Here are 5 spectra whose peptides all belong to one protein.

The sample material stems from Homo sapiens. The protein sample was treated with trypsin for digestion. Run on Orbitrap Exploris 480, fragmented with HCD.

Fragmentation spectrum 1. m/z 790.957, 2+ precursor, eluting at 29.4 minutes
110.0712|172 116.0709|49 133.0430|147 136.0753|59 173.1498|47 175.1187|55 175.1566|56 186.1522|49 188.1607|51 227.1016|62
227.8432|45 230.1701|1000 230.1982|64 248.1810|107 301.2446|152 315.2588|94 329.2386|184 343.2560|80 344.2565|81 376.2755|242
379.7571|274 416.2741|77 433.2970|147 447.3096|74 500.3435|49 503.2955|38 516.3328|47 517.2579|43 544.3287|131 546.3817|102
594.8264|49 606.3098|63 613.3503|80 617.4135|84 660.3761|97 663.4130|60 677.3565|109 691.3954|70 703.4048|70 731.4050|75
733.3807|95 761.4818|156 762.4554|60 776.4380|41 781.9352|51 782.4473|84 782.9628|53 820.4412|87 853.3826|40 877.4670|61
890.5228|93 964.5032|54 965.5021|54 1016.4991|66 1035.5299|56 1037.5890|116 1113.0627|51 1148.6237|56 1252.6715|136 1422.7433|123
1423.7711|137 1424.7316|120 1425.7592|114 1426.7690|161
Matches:
  (tmt)-VSQFEGSALGK(tmt) (confidence 99%)
Annotated peaks:
230.1701	intact tag
376.2755	y1
329.2386	b1
761.4818	y6
301.2446	a1
433.2970	y2
1252.6715	y10
544.3287	b3
1037.5890	y8
546.3817	y3
890.5228	y7
820.4412	b5
617.4135	y4
782.4473	parent-NH3^2+
416.2741	b2
691.3954	b4
877.4670	b6
1148.6237	b9
1035.5299	b8
965.5021	b7 iso1
964.5032	b7
781.9352	parent-H2O^2+
516.3328	a3

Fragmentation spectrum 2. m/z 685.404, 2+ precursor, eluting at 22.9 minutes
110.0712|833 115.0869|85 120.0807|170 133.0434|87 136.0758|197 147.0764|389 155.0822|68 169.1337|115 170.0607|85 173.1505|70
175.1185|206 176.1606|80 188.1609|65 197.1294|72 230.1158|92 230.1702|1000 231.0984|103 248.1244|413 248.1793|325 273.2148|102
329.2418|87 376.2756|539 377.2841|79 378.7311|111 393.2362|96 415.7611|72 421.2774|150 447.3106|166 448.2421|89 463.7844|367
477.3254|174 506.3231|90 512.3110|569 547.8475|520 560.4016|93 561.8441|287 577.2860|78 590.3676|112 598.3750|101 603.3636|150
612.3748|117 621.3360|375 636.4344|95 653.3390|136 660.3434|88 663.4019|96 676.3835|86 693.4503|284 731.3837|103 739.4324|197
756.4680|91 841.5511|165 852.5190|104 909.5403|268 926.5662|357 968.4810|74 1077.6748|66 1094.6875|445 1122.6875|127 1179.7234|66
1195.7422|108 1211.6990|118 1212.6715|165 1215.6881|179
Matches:
  (tmt)-LREQLGPVTQ (confidence 98%)
Annotated peaks:
230.1702	intact tag
512.3110	b7^2+
1094.6875	a8
248.1244	y2
147.0764	y1
463.7844	b6^2+
926.5662	b6
561.8441	b8^2+
909.5403	b6-NH3
739.4324	b4-NH3
603.3636	b9-H2O^2+
1122.6875	b8
612.3748	b9^2+
852.5190	b5-NH3
231.0984	y2-NH3
230.1158	y2-H2O
756.4680	b4

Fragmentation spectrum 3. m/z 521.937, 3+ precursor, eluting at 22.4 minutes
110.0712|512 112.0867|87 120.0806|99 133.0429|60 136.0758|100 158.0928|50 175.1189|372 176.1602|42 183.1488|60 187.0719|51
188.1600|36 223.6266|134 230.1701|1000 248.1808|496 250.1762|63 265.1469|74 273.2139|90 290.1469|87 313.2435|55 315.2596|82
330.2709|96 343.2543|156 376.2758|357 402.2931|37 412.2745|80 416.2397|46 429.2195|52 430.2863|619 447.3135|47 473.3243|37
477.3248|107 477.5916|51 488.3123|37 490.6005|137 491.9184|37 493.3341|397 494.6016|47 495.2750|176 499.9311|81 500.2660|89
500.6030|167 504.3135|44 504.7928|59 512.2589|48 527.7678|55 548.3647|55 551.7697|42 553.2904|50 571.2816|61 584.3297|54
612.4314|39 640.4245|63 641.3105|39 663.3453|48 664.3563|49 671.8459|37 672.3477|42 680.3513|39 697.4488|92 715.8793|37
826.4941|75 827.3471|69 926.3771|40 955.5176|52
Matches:
  (tmt)-LSPLGEEM(diox)RDR (confidence 90%)
Annotated peaks:
230.1701	intact tag
430.2863	b2
175.1189	y1
343.2543	b1
223.6266	y3^2+
697.4488	b5
290.1469	y2
112.0867	immonium R-NH3
315.2596	a1
412.2745	b2-H2O
826.4941	b6
640.4245	b4
955.5176	b7
429.2195	y3-NH3
158.0928	y1-NH3
612.4314	a4
402.2931	a2

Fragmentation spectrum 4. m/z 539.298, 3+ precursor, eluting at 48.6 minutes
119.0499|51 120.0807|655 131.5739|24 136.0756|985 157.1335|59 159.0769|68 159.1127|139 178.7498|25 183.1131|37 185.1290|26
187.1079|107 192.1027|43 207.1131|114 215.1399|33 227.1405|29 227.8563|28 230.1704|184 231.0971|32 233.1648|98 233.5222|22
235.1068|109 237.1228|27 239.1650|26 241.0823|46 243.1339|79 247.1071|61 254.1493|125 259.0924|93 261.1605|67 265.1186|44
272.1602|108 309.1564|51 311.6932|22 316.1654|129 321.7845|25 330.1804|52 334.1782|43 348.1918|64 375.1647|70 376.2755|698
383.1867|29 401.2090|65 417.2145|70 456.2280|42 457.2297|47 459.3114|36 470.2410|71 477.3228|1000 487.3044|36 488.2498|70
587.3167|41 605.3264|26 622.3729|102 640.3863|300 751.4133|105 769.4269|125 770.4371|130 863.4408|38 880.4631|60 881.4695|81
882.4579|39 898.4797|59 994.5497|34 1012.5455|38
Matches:
  VSFLSALEEYTK(tmt) (confidence 99%)
Annotated peaks:
477.3228	y2
136.0756	immonium Y
376.2755	y1
120.0807	immonium F
640.3863	y3
230.1704	intact tag
159.1127	a2
316.1654	b3-H2O
254.1493	internal LSA-H2O
769.4269	y4
207.1131	internal SF-CO
235.1068	internal SF
272.1602	internal LSA
187.1079	b2
751.4133	y4-H2O
622.3729	y3-H2O
233.1648	internal FL-CO
259.0924	internal EE
243.1339	internal LE
159.0769	internal SA
261.1605	internal FL
348.1918	internal SFL
247.1071	internal YT-H2O
880.4631	y5-H2O
157.1335	internal AL-CO
898.4797	y5
330.1804	internal SFL-H2O
241.0823	internal EE-H2O
265.1186	internal YT
334.1782	b3
587.3167	b6-H2O
459.3114	y2-H2O
215.1399	internal LE-CO
231.0971	internal EE-CO
237.1228	internal YT-CO
605.3264	b6
239.1650	y2^2+
185.1290	internal AL
311.6932	y3-H2O^2+

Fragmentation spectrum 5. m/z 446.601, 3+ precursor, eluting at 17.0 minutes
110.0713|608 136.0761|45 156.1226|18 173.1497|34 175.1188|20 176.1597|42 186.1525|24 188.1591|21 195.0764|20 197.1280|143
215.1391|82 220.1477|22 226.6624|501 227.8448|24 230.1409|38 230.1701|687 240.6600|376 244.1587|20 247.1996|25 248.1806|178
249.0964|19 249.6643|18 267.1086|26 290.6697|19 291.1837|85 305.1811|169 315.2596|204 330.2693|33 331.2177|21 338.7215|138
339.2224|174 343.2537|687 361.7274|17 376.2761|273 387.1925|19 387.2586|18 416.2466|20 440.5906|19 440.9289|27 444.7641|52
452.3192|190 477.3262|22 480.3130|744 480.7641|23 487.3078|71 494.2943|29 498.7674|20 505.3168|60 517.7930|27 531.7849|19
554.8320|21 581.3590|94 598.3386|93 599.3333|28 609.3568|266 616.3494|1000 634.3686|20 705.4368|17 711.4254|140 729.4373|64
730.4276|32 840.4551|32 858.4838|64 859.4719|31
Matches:
  (tmt)-LHELQ(-nh3)EK(tmt) (confidence 90%)
Annotated peaks:
616.3494	y3
480.3130	b2
230.1701	intact tag
343.2537	b1
110.0713	immonium H
240.6600	b2^2+
376.2761	y1
609.3568	b3
315.2596	a1
452.3192	a2
305.1811	b3^2+
711.4254	y4-H2O
581.3590	a3
598.3386	y3-H2O
487.3078	y2-H2O
858.4838	y5
729.4373	y4
505.3168	y2
440.9289	parent-H2O^3+ iso1
267.1086	internal HE
244.1587	y2-H2O^2+
249.0964	internal HE-H2O
440.5906	parent-H2O^3+
361.7274	b4^2+

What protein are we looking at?
Apolipoprotein A-I (APOA1, P02647).

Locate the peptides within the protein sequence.
VSQFEGSALGK (54-64), LREQLGPVTQ (84-93), LHELQEK (158-164), LSPLGEEMRDR (165-175), VSFLSALEEYTK (251-262).

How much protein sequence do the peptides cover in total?
That is 51 of 267 residues, so 19%.